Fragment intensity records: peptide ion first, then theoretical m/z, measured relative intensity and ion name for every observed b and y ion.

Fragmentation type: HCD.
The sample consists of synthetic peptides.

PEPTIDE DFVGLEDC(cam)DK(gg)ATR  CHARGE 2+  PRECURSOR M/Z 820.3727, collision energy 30
> Masse 175.119 Int. 10 (y1)
> Masse 263.103 Int. 95 (b2)
> Masse 276.167 Int. 10 (y2)
> Masse 347.204 Int. 14 (y3)
> Masse 362.171 Int. 14 (b3)
> Masse 419.193 Int. 32 (b4)
> Masse 432.703 Int. 1 (y6++)
> Masse 490.217 Int. 3 (y7++)
> Masse 532.277 Int. 7 (b5)
> Masse 554.738 Int. 9 (y8++)
> Masse 589.342 Int. 23 (y4)
> Masse 611.280 Int. 11 (y9++)
> Masse 639.791 Int. 24 (y10++)
> Masse 661.319 Int. 2 (b6)
> Masse 689.325 Int. 27 (y11++)
> Masse 704.369 Int. 12 (y5)
> Masse 762.859 Int. 2 (y12++)
> Masse 864.399 Int. 32 (y6)
> Masse 979.426 Int. 66 (y7)
> Masse 1108.469 Int. 96 (y8)
> Masse 1221.553 Int. 23 (y9)
> Masse 1278.574 Int. 100 (y10)
> Masse 1377.643 Int. 13 (y11)

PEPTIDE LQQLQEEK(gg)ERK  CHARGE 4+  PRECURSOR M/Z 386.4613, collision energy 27
> Masse 147.113 Int. 5 (y1)
> Masse 242.150 Int. 92 (b2)
> Masse 303.214 Int. 21 (y2)
> Masse 337.701 Int. 14 (y4++)
> Masse 354.184 Int. 3 (y7+++)
> Masse 370.208 Int. 100 (b3)
> Masse 402.222 Int. 24 (y5++)
> Masse 432.257 Int. 17 (y3)
> Masse 466.743 Int. 100 (y6++)
> Masse 483.293 Int. 28 (b4)
> Masse 530.773 Int. 20 (y7++)
> Masse 587.315 Int. 7 (y8++)
> Masse 674.394 Int. 13 (y4)
> Masse 803.437 Int. 7 (y5)

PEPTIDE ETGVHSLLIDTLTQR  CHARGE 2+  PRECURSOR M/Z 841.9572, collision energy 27
> Masse 175.119 Int. 6 (y1)
> Masse 288.119 Int. 11 (b3)
> Masse 303.178 Int. 7 (y2)
> Masse 387.187 Int. 7 (b4)
> Masse 404.225 Int. 8 (y3)
> Masse 524.246 Int. 41 (b5)
> Masse 611.278 Int. 20 (b6)
> Masse 618.357 Int. 44 (y5)
> Masse 640.348 Int. 10 (b12++)
> Masse 648.867 Int. 100 (y11++)
> Masse 724.362 Int. 20 (b7)
> Masse 726.912 Int. 17 (y13++)
> Masse 733.384 Int. 34 (y6)
> Masse 777.436 Int. 26 (y14++)
> Masse 837.446 Int. 21 (b8)
> Masse 846.468 Int. 52 (y7)
> Masse 950.531 Int. 13 (b9)
> Masse 959.552 Int. 65 (y8)
> Masse 1065.557 Int. 11 (b10)
> Masse 1072.636 Int. 45 (y9)
> Masse 1159.668 Int. 79 (y10)
> Masse 1296.727 Int. 37 (y11)

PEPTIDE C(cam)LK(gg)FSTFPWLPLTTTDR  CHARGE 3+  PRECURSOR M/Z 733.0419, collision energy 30
> Masse 175.119 Int. 4 (y1)
> Masse 274.122 Int. 2 (b2)
> Masse 391.194 Int. 1 (y3)
> Masse 402.217 Int. 22 (y7++)
> Masse 458.759 Int. 3 (y8++)
> Masse 492.241 Int. 4 (y4)
> Masse 516.260 Int. 4 (b3)
> Masse 548.268 Int. 2 (b8++)
> Masse 593.289 Int. 13 (y5)
> Masse 600.325 Int. 7 (y10++)
> Masse 641.308 Int. 3 (b9++)
> Masse 663.328 Int. 3 (b4)
> Masse 697.850 Int. 2 (b10++)
> Masse 706.373 Int. 6 (y6)
> Masse 803.426 Int. 100 (y7)
> Masse 851.408 Int. 2 (b6)
> Masse 916.510 Int. 11 (y8)
> Masse 998.476 Int. 10 (b7)
> Masse 1102.589 Int. 4 (y9)
> Masse 1199.642 Int. 6 (y10)
> Masse 1281.609 Int. 3 (b9)
> Masse 1394.693 Int. 3 (b10)

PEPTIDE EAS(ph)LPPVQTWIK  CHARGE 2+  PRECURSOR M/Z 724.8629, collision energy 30
> Masse 147.113 Int. 4 (y1)
> Masse 201.087 Int. 3 (b2)
> Masse 368.085 Int. 4 (b3)
> Masse 446.276 Int. 2 (y3)
> Masse 484.782 Int. 58 (y8++)
> Masse 547.324 Int. 3 (y4)
> Masse 675.382 Int. 6 (y5)
> Masse 871.504 Int. 19 (y7)
> Masse 968.556 Int. 100 (y8)
> Masse 1081.641 Int. 1 (y9)
> Masse 1248.639 Int. 1 (y10)

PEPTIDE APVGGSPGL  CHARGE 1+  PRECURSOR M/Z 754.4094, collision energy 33
> Masse 169.097 Int. 20 (b2)
> Masse 189.123 Int. 2 (y2)
> Masse 268.166 Int. 13 (b3)
> Masse 286.176 Int. 100 (y3)
> Masse 325.187 Int. 10 (b4)
> Masse 373.208 Int. 18 (y4)
> Masse 382.208 Int. 13 (b5)
> Masse 430.230 Int. 1 (y5)
> Masse 469.241 Int. 60 (b6)
> Masse 487.251 Int. 5 (y6)
> Masse 566.293 Int. 3 (b7)
> Masse 586.320 Int. 2 (y7)
> Masse 623.315 Int. 3 (b8)
> Masse 683.372 Int. 12 (y8)

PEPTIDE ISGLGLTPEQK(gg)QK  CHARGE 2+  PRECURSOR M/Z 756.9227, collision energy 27
> Masse 147.113 Int. 2 (y1)
> Masse 201.123 Int. 3 (b2)
> Masse 258.145 Int. 13 (b3)
> Masse 275.171 Int. 3 (y2)
> Masse 371.229 Int. 5 (b4)
> Masse 428.250 Int. 17 (b5)
> Masse 436.235 Int. 2 (y6++)
> Masse 486.759 Int. 3 (y7++)
> Masse 517.309 Int. 4 (y3)
> Masse 541.334 Int. 7 (b6)
> Masse 571.812 Int. 4 (y9++)
> Masse 628.354 Int. 5 (y10++)
> Masse 642.382 Int. 8 (b7)
> Masse 645.368 Int. 4 (y4)
> Masse 656.865 Int. 10 (y11++)
> Masse 700.381 Int. 10 (y12++)
> Masse 774.410 Int. 3 (y5)
> Masse 871.463 Int. 100 (y6)
> Masse 972.511 Int. 53 (y7)
> Masse 1085.595 Int. 12 (y8)
> Masse 1142.616 Int. 40 (y9)
> Masse 1238.674 Int. 1 (b11)
> Masse 1255.700 Int. 2 (y10)
> Masse 1312.722 Int. 4 (y11)
> Masse 1399.754 Int. 2 (y12)

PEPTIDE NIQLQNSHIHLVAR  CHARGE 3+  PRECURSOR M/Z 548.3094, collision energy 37
> Masse 175.119 Int. 46 (y1)
> Masse 228.134 Int. 27 (b2)
> Masse 246.156 Int. 18 (y2)
> Masse 345.224 Int. 24 (y3)
> Masse 356.193 Int. 17 (b3)
> Masse 423.259 Int. 10 (y7++)
> Masse 458.309 Int. 36 (y4)
> Masse 466.775 Int. 5 (y8++)
> Masse 523.796 Int. 28 (y9++)
> Masse 587.826 Int. 10 (y10++)
> Masse 593.310 Int. 6 (b10++)
> Masse 595.367 Int. 100 (y5)
> Masse 644.368 Int. 34 (y11++)
> Masse 649.852 Int. 7 (b11++)
> Masse 699.386 Int. 29 (b12++)
> Masse 708.452 Int. 56 (y6)
> Masse 845.510 Int. 39 (y7)
> Masse 932.542 Int. 33 (y8)
> Masse 1046.585 Int. 37 (y9)
> Masse 1174.644 Int. 16 (y10)

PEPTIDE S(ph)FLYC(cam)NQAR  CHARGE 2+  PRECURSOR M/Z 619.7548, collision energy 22
> Masse 175.119 Int. 4 (y1)
> Masse 246.156 Int. 5 (y2)
> Masse 315.074 Int. 11 (b2)
> Masse 374.215 Int. 3 (y3)
> Masse 406.179 Int. 6 (y6++)
> Masse 428.158 Int. 33 (b3)
> Masse 462.721 Int. 16 (y7++)
> Masse 488.258 Int. 9 (y4)
> Masse 536.256 Int. 4 (y8++)
> Masse 591.221 Int. 3 (b4)
> Masse 648.288 Int. 39 (y5)
> Masse 811.352 Int. 100 (y6)
> Masse 924.436 Int. 16 (y7)

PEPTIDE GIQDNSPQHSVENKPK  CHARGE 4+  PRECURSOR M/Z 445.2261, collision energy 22
> Masse 171.113 Int. 26 (b2)
> Masse 243.655 Int. 3 (y4++)
> Masse 244.166 Int. 3 (y2)
> Masse 299.171 Int. 5 (b3)
> Masse 388.544 Int. 6 (y10+++)
> Masse 417.554 Int. 3 (y11+++)
> Masse 455.569 Int. 3 (y12+++)
> Masse 469.756 Int. 6 (y8++)
> Masse 486.303 Int. 3 (y4)
> Masse 493.911 Int. 14 (y13+++)
> Masse 533.786 Int. 3 (y9++)
> Masse 536.597 Int. 100 (y14+++)
> Masse 582.312 Int. 55 (y10++)
> Masse 615.346 Int. 6 (y5)
> Masse 625.828 Int. 18 (y11++)
> Masse 682.849 Int. 9 (y12++)
> Masse 714.414 Int. 2 (y6)
> Masse 740.363 Int. 6 (y13++)
> Masse 801.446 Int. 3 (y7)